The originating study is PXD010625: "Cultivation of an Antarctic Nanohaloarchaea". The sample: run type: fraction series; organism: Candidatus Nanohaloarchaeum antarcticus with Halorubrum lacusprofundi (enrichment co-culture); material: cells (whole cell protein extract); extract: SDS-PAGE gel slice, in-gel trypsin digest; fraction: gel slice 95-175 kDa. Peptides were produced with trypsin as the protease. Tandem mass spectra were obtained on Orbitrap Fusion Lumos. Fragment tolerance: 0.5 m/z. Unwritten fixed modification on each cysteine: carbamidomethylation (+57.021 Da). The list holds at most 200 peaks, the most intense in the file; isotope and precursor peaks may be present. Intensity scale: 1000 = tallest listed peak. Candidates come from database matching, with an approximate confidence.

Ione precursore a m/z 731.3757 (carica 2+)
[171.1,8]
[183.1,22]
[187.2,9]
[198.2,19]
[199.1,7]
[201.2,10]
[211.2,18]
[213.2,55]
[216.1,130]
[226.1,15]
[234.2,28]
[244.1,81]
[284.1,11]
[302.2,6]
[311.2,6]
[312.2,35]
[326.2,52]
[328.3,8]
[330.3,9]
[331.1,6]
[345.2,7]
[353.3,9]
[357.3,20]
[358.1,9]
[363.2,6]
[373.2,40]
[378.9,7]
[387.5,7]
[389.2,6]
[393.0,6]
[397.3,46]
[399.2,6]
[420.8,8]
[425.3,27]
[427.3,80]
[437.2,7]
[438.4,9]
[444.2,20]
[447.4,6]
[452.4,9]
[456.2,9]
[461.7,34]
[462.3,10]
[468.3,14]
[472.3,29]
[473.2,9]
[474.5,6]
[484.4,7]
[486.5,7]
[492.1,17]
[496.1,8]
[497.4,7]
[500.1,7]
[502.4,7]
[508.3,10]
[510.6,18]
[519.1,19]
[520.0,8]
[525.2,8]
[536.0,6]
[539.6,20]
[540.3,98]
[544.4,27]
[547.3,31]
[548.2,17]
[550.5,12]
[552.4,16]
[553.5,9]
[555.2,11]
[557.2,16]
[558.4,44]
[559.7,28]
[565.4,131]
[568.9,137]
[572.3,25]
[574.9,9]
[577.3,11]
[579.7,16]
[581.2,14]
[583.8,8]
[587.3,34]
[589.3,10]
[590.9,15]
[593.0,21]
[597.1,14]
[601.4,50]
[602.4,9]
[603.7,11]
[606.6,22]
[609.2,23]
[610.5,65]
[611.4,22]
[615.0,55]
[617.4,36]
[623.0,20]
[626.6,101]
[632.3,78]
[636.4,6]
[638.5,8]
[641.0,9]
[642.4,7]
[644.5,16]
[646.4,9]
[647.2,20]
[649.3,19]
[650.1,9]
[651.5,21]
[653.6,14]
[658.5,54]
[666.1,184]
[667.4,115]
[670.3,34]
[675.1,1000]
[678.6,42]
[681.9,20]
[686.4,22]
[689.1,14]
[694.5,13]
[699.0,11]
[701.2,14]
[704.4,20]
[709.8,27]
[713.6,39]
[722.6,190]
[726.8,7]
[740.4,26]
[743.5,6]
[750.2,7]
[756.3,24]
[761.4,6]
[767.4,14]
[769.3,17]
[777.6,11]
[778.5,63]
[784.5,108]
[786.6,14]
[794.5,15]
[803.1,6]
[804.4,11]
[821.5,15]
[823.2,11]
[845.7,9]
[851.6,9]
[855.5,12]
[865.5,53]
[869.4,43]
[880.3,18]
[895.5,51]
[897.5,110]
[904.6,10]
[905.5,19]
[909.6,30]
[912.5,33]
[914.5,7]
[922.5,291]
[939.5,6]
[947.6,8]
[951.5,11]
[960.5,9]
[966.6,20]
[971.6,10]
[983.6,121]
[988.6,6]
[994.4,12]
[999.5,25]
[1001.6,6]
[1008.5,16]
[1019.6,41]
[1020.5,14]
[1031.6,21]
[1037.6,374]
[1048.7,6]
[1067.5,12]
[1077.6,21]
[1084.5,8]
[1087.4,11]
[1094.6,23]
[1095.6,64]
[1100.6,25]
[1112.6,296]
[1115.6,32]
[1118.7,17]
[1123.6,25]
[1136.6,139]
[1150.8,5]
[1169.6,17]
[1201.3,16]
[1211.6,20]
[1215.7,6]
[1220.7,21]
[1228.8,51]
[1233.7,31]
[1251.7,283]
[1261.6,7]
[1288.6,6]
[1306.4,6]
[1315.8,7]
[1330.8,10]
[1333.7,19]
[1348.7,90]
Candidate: IPDVDGSGRPPHSK (0.99)
Modifications: none; Chemical formula: C62H100N20O21; Cleavages seen: 9 of 13; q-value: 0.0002; Precursor neutral mass: 1460.737 Da; Residues whose order the peaks leave open: G8-R9, P10-H12, S13-K14
Explained peaks:
216.1: y2-H2O
234.2: y2
326.2: b3
397.3: a4
425.3: b4
540.3: b5
547.3: y5-H2O
565.4: y5
568.9: y11 2+
626.6: y12 2+
666.1: y13-H2O 2+
675.1: y13 2+
704.4: y6-NH3
722.6: precursor-H2O 2+
778.5: y7
865.5: y8
897.5: b9
922.5: y9
1019.6: y10-H2O
1020.5: y10-H2O 13C
1037.6: y10
1136.6: y11
1228.8: b12
1233.7: y12-H2O
1251.7: y12
1348.7: y13